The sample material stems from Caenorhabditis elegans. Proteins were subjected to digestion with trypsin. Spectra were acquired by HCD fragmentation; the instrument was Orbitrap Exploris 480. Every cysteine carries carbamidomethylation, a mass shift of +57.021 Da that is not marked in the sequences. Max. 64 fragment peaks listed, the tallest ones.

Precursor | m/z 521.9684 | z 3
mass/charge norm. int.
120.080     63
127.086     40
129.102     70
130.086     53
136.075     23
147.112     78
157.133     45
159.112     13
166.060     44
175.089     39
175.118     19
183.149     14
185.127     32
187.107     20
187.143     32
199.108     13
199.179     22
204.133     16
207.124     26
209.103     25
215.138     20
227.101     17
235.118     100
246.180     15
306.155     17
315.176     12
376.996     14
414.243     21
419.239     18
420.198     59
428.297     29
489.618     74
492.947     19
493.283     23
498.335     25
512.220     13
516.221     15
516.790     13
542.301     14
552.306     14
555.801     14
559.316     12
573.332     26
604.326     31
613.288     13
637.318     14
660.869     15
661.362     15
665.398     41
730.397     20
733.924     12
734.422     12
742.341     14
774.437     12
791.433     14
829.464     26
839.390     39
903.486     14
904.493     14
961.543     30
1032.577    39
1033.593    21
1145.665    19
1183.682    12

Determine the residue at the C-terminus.
The residue is lysine (K).

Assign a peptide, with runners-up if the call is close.
PHAIIAGIDRYPLK [0.90]

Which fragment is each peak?
129.102 y(1)-H2O | 130.086 y(1)-NH3 | 136.075 Y immonium | 147.112 y(1) | 207.124 a(2) | 235.118 b(2) | 306.155 b(3) | 419.239 b(4) | 489.618 y(13)+++ | 516.790 y(9)++ | 573.332 y(10)++ | 604.326 b(11)++ | 665.398 y(12)++ | 733.924 y(13)++ | 734.422 y(13)++ isotope | 791.433 y(6) | 961.543 y(8) | 1032.577 y(9) | 1145.665 y(10)